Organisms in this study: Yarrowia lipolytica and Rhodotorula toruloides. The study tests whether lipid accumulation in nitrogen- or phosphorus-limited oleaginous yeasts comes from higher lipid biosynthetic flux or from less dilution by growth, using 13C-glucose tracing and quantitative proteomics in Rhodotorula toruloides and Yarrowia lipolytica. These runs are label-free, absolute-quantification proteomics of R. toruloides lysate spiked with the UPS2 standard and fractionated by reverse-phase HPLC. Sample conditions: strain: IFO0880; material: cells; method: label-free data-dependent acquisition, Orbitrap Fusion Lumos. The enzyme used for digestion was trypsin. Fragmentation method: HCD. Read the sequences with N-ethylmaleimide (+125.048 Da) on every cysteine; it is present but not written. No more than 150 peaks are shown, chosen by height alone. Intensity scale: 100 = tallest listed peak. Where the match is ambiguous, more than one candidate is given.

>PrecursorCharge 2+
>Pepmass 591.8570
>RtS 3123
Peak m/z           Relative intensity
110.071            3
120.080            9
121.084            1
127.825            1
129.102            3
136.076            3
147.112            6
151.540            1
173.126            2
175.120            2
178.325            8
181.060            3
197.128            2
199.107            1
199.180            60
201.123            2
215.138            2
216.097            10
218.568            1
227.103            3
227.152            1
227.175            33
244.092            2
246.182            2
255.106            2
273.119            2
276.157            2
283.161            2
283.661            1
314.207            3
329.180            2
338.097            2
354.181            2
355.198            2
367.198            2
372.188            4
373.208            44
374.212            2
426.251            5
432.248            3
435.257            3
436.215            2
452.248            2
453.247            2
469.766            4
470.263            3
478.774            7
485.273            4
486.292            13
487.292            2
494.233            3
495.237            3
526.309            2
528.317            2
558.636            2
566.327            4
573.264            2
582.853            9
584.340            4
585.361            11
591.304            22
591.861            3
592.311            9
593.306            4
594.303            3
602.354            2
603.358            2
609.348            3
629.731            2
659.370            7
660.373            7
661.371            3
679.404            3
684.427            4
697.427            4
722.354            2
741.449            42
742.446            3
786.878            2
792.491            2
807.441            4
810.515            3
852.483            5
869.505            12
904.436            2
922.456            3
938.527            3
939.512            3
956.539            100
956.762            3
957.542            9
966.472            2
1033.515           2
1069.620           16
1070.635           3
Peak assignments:
147.112	y1 +K
276.157	y2 +E
373.208	y3 +P
486.292	y4 +L
585.361	y5 +V
684.427	y6 +V
741.449	y7 +G
869.505	y8 +Q
435.257	y8^2
956.539	y9 +S
478.774	y9^2
1069.620	y10 +L
227.175	b2 +IL
314.207	b3 +S
697.427	b7
810.515	b8 +L
129.102	y1-18
355.198	y3-18
852.483	y8-17
426.251	y8-18^2
938.527	y9-18
939.512	y9-17
469.766	y9-18^2
526.309	y10-18^2
679.404	b7-18
792.491	b8-18
199.180	a2
582.853	p-18^2
591.861	p^2
199.107	int(PE-28)
201.123	int(LS)
216.097	int(SQ)
227.103	int(PE)
255.106	int(SQG-18)
273.119	int(SQG)
329.180	int(LSQ)
372.188	int(SQGV)
374.212	y3 isotope
470.263	y9-18^2 isotope
487.292	y4 isotope
742.446	y7 isotope
957.542	y9 isotope
Candidate sequences: {"ILSQGVVLPEK": 0.99}
Monoisotopic mass: 1181.7020 Da; Mass error: -2.1 ppm; Backbone bonds with an ion: 10 of 10; Source protein: Uncharacterized protein (FGENESH: predicted gene_1.318, A0A0K3C718); Protein's organism: Rhodotorula toruloides; Neutral mass: 1181.699 Da; Order not shown by the fragments: none